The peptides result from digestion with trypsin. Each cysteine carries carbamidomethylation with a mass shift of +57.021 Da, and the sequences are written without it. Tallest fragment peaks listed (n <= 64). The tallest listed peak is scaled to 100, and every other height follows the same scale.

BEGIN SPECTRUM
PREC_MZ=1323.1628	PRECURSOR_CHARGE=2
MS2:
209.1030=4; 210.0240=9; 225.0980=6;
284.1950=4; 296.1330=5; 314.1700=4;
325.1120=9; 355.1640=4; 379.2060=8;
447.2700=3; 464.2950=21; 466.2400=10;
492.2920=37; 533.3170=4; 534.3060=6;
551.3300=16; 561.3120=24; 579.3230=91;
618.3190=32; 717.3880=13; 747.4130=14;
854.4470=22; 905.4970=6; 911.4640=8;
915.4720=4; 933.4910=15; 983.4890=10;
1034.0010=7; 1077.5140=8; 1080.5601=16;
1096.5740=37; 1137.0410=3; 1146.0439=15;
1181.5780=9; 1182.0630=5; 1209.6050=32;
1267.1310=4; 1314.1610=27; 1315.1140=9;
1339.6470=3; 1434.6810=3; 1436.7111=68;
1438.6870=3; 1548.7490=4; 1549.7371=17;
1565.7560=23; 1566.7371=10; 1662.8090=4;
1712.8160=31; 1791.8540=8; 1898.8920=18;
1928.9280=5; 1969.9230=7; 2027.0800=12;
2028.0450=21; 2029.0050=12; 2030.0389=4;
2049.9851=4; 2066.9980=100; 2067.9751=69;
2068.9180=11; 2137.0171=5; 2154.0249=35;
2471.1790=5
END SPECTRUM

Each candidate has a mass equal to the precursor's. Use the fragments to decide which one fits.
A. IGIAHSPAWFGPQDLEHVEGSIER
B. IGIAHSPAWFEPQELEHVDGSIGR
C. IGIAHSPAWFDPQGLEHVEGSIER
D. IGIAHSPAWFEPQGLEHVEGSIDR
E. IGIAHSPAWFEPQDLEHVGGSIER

IGIAHSPAWFEPQDLEHVGGSIER, candidate E. Match counts for b and y ions: 17 for A, 20 for B, 17 for C, 20 for D and 28 for E.

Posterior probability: 0.99
Labelled peaks: 209.1030 (int AH); 225.0980 (int HS); 284.1950 (b3); 296.1330 (int AHS); 379.2060 (int GIAH); 464.2950 (a5); 492.2920 (b5); 551.3300 (a6); 561.3120 (b6-H2O); 579.3230 (b6); 618.3190 (y6); 717.3880 (y7); 747.4130 (b8); 854.4470 (y8); 905.4970 (a9); 915.4720 (b9-H2O); 933.4910 (b9); 983.4890 (y9); 1034.0010 (y18^2); 1077.5140 (y19^2); 1080.5601 (b10); 1096.5740 (y10); 1137.0410 (y20-H2O^2); 1146.0439 (y20^2); 1209.6050 (b11); 1314.1610 (p-H2O^2); 1339.6470 (y12); 1436.7111 (y13); 1549.7371 (b14); 1565.7560 (y14); 1662.8090 (b15); 1712.8160 (y15); 1791.8540 (b16); 1898.8920 (y16); 1928.9280 (b17); 1969.9230 (y17); 2049.9851 (y18-NH3); 2066.9980 (y18); 2067.9751 (b19-NH3); 2137.0171 (y19-NH3); 2154.0249 (y19); 2471.1790 (b23)